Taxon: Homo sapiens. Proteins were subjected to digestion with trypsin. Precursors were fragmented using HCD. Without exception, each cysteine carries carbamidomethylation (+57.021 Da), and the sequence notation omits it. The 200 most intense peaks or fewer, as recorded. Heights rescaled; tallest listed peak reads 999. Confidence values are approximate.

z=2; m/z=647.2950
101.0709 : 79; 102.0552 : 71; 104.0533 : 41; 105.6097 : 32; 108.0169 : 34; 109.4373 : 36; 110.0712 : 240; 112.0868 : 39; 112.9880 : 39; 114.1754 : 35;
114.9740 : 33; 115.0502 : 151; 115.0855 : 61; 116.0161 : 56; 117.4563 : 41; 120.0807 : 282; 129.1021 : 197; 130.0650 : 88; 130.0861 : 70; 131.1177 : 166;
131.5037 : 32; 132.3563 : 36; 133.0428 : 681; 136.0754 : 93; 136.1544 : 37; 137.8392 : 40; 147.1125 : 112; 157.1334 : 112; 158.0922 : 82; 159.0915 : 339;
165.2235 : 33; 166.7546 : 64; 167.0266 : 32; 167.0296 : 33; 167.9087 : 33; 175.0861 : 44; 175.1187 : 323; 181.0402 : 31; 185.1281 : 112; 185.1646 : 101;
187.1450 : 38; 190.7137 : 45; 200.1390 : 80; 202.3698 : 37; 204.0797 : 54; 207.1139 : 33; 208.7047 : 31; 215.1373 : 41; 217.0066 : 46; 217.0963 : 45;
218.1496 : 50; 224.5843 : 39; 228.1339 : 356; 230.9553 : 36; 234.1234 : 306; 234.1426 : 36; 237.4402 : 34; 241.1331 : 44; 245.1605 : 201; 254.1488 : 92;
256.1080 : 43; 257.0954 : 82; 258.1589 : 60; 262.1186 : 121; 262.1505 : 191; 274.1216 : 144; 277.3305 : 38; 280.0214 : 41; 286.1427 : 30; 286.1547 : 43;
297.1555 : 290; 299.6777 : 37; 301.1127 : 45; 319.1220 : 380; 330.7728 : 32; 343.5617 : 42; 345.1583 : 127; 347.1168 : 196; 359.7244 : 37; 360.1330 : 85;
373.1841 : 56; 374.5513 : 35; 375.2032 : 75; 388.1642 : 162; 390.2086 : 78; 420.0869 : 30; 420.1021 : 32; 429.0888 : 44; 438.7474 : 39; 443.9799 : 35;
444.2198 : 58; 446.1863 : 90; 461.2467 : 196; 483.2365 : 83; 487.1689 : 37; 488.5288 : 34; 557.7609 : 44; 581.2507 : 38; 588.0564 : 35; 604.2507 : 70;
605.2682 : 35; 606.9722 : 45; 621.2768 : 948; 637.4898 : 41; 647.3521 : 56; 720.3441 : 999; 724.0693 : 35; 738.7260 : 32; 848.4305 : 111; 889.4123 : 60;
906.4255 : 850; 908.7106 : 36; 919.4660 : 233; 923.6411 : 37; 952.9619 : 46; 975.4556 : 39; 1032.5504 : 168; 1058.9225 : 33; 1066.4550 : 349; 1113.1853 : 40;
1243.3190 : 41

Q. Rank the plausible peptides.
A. (carb)-ALCWVCAQSR
ID confidence: 0.99

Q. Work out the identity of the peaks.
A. Imm-Q 101.0709 | Imm-R-NH3 112.0868 | b1 115.0502 | Imm-C(cam) 133.0428 | y1-NH3 158.0922 | Imm-W 159.0915 | y1 175.1187 | a2 200.1390 | b2 228.1339 | WV-CO internal 258.1589 | y2 262.1505 | LC internal 274.1216 | WV internal 286.1547 | CW-CO internal 319.1220 | CW internal 347.1168 | CAQ internal 360.1330 | y3-NH3 373.1841 | b3 388.1642 | y3 390.2086 | y4-NH3 444.2198 | CWV internal 446.1863 | y4 461.2467 | y5-NH3 604.2507 | y5 621.2768 | y6 720.3441 | y7 906.4255 | y8 1066.4550
Probable co-eluting peptide: NFLAQTEALMR [z=2] - b2 262.1186 | b3 375.2032 | y7 848.4305 | y8 919.4660 | y9 1032.5504